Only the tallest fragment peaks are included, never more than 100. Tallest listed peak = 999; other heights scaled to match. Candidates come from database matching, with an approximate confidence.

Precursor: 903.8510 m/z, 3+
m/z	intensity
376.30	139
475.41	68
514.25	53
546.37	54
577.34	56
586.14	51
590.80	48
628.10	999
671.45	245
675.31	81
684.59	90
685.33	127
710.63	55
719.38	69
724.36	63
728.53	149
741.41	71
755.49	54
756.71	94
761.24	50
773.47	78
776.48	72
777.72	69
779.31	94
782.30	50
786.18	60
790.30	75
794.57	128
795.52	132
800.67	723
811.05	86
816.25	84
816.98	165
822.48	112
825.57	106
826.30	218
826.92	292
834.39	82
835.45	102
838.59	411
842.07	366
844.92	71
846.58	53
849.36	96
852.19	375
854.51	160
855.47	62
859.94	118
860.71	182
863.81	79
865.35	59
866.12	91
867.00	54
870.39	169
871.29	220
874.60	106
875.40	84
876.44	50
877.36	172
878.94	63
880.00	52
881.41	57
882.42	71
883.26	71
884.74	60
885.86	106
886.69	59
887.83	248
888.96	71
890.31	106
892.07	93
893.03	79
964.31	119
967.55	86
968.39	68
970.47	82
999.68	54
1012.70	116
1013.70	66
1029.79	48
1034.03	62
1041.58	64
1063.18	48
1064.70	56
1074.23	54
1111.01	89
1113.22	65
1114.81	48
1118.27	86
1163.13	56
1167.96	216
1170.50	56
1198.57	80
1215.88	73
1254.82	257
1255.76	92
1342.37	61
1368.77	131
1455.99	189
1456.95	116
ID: [TMT6plex]-MPILGLGTWK[Acetyl]SPPGQVTEAVK[TMT6plex]
Reliability: confident
Mods: a TMT 6/10/11-plex tag on the N-terminus, acetylation on K10 and a TMT 6/10/11-plex tag on K21 | Calculated mass: 2708.5341 Da | Precursor mass error: -1.1 ppm | Share of listed intensity explained: 31% | Backbone bonds with an ion: 12 of 20 | Organism: Homo sapiens | Neutral mass: 2708.531 Da
Fragment matches: 376.30: y1, 475.41: y2, 546.37: y3, 628.10: y10++, 671.45: y11++, 675.31: y4, 728.53: b11++, 741.41: b5, 756.71: y12++, 776.48: y5, 825.57: b13++, 849.36: y13++, 854.51: b6, 855.47: b6 M+1, 967.55: b16++, 1012.70: b8, 1118.27: b19++, 1167.96: b20++, 1198.57: b9, 1254.82: y10, 1255.76: y10 M+1, 1368.77: b10, 1455.99: b11, 1456.95: b11 M+1

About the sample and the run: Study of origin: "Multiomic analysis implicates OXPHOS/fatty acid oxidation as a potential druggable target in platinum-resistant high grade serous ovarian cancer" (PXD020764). Species: Homo sapiens. Cell lysates digested, acetyl-lysine peptides enriched with an antibody, TMT-10plex labelled with a pooled bridge channel, analysed by LC-MS/MS on an Orbitrap Fusion. Experimental condition: material: cells; health: high grade serous ovarian cancer; extract: acetyl-lysine peptide enrichment (acetylome); multiplexed conditions: cell line pairs (platinum-sensitive and resistant), carboplatin 8 h, 24 h or vehicle, plus bridge channel. Digestion: trypsin. Peptides were fragmented with CID and the spectra were recorded on Orbitrap Fusion. Expect fragment mass errors of up to 0.5 m/z.